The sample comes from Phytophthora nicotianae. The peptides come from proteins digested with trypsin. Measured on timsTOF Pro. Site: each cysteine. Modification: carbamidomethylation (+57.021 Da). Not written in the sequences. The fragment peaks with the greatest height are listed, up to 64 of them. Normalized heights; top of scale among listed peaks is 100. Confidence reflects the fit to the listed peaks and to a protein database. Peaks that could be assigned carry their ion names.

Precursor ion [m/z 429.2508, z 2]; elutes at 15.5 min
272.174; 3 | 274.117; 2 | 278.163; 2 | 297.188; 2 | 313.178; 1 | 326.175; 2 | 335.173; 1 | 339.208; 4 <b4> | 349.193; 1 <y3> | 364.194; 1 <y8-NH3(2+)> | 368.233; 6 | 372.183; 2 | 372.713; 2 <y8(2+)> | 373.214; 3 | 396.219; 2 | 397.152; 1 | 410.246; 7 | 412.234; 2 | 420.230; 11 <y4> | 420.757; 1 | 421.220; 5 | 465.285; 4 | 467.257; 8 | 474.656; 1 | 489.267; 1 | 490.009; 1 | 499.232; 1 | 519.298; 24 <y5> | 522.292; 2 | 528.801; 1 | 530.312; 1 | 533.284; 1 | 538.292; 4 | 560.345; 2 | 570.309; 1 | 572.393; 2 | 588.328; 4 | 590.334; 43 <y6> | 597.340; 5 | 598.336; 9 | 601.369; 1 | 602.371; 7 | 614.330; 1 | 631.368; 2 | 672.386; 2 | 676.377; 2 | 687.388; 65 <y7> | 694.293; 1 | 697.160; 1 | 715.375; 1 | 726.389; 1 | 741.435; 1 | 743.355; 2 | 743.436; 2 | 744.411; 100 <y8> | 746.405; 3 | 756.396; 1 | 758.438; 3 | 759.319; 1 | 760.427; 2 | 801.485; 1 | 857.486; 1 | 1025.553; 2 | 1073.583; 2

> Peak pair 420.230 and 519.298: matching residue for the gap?
The interval measures 99.068 and matches valine (V), residue mass 99.068.

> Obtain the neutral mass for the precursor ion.
856.487 Da [(m/z − 1.00728) × 2].

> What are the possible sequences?
* LGPAVAAMK [0.99]

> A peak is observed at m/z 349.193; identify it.
m/z 349.193: y3, the last 3 residues (AMK), charge 1+.

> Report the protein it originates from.
Phosphate carrier protein (AM587_10009230, W2LSR8), residues 188 to 196; it is shared, with other genes numbering 1.

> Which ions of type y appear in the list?
y3, y4, y5, y6, y7 and y8.